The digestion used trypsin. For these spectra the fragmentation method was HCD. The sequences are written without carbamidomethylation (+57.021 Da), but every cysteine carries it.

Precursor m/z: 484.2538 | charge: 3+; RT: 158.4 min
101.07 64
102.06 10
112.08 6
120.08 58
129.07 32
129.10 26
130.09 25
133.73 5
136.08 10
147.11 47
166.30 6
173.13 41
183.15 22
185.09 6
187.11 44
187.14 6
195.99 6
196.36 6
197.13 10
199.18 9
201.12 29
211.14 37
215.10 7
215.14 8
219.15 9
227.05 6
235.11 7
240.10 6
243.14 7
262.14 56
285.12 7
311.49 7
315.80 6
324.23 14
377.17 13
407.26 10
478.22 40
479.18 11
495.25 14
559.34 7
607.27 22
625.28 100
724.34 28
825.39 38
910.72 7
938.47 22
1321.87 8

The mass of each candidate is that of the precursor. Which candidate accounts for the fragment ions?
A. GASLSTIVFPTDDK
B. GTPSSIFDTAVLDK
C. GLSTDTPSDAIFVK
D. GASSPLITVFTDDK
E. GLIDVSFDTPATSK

Option D. b and y ions matched to peaks: 5 for A, 2 for B, 2 for C, 9 for D and 1 for E.

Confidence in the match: 99%
Assigned peaks: y1 147.11 | y2 262.14 | y3 377.17 | y4 478.22 | y5 625.28 | y6 724.34 | y7 825.39 | y8 938.47 | b2 129.07 | y1-H2O 129.10 | y1-NH3 130.09 | y5-H2O 607.27 | b4-H2O 285.12 | b6-H2O 495.25 | a2 101.07 | int. TV-CO 173.13 | int. PL-CO 183.15 | int. SP 185.09 | int. IT-CO 187.14 | int. IT-H2O 197.13 | int. TV 201.12 | int. PL 211.14 | int. IT 215.14 | int. PLI 324.23 | int. FTDD 479.18 | Imm-F 120.08